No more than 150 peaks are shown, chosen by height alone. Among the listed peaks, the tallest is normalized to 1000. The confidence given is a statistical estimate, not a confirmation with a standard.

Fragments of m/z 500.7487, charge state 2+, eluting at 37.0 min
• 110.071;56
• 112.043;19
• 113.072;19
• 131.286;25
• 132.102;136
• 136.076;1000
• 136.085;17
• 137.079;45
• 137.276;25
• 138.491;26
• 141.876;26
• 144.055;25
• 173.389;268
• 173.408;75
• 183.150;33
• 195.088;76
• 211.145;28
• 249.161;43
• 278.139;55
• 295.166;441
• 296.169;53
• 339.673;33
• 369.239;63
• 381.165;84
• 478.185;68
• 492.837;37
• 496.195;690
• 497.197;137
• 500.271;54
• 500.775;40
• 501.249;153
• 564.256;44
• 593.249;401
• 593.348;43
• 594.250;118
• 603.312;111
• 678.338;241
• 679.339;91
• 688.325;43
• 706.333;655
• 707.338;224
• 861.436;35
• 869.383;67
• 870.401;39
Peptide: HGWDPIYL
Estimated confidence: 99%
Modifications: none | Monoisotopic mass: 999.4814 Da | Mass error: +1.4 ppm | Intensity explained: 78% | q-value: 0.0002 | Cleavage: one end was not made by the enzyme | Order not fixed by the main ion series: H1-G2
Fragment annotation:
110.071 → immonium H
132.102 → y1
136.076 → immonium Y
137.079 → immonium Y iso1
183.150 → internal PI-CO
195.088 → b2
211.145 → internal PI
295.166 → y2
296.169 → y2 iso1
381.165 → b3
478.185 → b4-H2O
496.195 → b4
497.197 → b4 iso1
593.249 → b5
594.250 → b5 iso1
678.338 → a6
679.339 → a6 iso1
688.325 → b6-H2O
706.333 → b6
707.338 → b6 iso1

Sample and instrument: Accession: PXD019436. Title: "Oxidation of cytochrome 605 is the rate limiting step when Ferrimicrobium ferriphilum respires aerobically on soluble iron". Sample species: Ferrimicrobium acidiphilum DSM 19497. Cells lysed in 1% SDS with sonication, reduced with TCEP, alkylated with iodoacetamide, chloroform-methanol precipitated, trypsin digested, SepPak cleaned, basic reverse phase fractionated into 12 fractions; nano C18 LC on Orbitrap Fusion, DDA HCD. Sample conditions: run type: fraction series; strain: DSM 19497; material: cells; fraction: basic reverse phase fraction 09. Proteins were subjected to digestion with trypsin. Fragmentation: HCD; instrument: Orbitrap Fusion.